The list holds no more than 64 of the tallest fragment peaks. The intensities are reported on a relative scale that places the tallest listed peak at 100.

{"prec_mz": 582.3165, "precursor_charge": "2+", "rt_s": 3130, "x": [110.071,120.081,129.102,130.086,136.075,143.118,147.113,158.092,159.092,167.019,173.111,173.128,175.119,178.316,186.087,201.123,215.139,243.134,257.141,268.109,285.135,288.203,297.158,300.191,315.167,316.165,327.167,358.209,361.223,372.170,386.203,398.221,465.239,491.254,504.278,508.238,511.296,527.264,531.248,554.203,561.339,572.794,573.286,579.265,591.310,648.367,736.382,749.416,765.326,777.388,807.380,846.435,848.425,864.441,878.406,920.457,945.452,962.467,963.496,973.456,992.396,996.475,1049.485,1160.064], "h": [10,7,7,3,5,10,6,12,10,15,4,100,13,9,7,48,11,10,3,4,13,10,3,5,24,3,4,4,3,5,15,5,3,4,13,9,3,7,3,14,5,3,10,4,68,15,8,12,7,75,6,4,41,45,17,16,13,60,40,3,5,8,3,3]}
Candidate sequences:
1) SLVDTSSLSVR - 0.99
Elemental formula: C48H86N14O19
Theoretical neutral mass: 1162.6194 Da
Matched intensity: 29%
Backbone bonds with an ion: 7 of 10
Ions assigned: [(158.092, "y1-NH3"), (173.128, "a2"), (175.119, "y1"), (201.123, "b2"), (300.191, "b3"), (361.223, "y3"), (561.339, "y5"), (648.367, "y6"), (749.416, "y7"), (846.435, "y8-H2O"), (864.441, "y8")]

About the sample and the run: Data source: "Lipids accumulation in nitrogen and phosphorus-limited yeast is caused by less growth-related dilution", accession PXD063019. Organisms in this study: Yarrowia lipolytica and Rhodotorula toruloides. Experimental condition: strain: IFO0880; material: cells; method: label-free data-dependent acquisition, Orbitrap Fusion Lumos. The proteins underwent trypsin digestion. Precursors were fragmented using HCD.